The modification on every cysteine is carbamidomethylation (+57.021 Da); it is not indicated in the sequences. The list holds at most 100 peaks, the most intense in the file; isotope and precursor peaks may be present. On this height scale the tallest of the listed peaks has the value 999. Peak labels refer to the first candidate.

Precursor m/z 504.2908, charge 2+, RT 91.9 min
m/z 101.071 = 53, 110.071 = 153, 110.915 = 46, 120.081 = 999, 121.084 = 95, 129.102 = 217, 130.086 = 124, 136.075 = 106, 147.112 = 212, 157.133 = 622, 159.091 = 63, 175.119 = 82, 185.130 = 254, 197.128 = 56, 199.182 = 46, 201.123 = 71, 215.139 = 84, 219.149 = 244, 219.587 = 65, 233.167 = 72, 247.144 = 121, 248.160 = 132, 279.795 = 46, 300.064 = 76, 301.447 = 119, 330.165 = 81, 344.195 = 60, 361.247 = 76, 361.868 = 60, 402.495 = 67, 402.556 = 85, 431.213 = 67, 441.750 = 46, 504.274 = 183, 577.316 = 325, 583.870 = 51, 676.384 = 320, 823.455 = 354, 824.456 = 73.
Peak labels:
| m/z | ion |
|---|---|
| 147.112 | y1+ |
| 248.160 | y2+ |
| 361.247 | y3+ |
| 577.316 | y5+ |
| 676.384 | y6+ |
| 823.455 | y7+ |
| 185.130 | b2+ |
| 129.102 | y1-H2O+ |
| 130.086 | y1-NH3+ |
| 157.133 | a2+ |
| 197.128 | internal LT-H2O |
| 215.139 | internal LT |
| 219.149 | internal FV-CO |
| 247.144 | internal FV |
| 330.165 | internal SEL |
| 431.213 | internal SELT |
| 120.081 | imm(F) |
| 121.084 | imm(F) iso1 |
| 824.456 | y7+ iso1 |
Top hit: ALFVSELTK (secure, 99%)
Formula: C47H78N10O14; Calculated monoisotopic mass: 1006.5699 Da; Cleavages seen: 6 of 8; Order not shown by the fragments: A1-L2, S5-E6

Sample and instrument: Source organism: Sus scrofa domesticus. Protein digestion was performed with trypsin. Fragmentation by HCD; spectra measured on Q Exactive HF.